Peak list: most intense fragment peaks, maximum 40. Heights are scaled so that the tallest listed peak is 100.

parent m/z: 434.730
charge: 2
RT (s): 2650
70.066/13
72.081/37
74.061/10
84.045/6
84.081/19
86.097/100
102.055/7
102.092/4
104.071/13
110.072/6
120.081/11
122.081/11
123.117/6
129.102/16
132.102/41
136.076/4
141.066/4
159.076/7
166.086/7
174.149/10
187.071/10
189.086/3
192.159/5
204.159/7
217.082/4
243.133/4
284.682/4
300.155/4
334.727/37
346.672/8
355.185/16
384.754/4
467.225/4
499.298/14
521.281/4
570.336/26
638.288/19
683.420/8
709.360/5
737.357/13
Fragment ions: 86.097 [immonium L/I]; 132.102 [y1]; 72.081 [immonium V]; 638.288 [b6]; 737.357 [b7]; 74.061 [a1]; 110.072 [immonium H]; 709.360 [a7]; 217.082 [b2]; 467.225 [b4]; 189.086 [a2]
Ranked matches:
#1 TDIHGNVL	98%
Modified residues: none
Theoretical neutral mass: 867.4450 Da
Matched intensity: 46%
Bonds covered: 4 of 7
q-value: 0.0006
From protein: 3'(2'),5'-bisphosphate nucleotidase 1 (BPNT1, O95861)
Neutral mass: 867.445 Da
Order not fixed by the main ion series: T1-D2, I3-H4, G5-N6

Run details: The sample was taken from Homo sapiens. Conditions of this sample: strain: HMy2.C1R transfected with HLA-B*40:02; material: B lymphoblastoid cells; extract: HLA class I-bound peptides (W6/32 immunoaffinity, acid elution). Keep in mind that nobody digested this sample with a protease before measuring it. The instrument was Q Exactive, and the fragmentation method was HCD.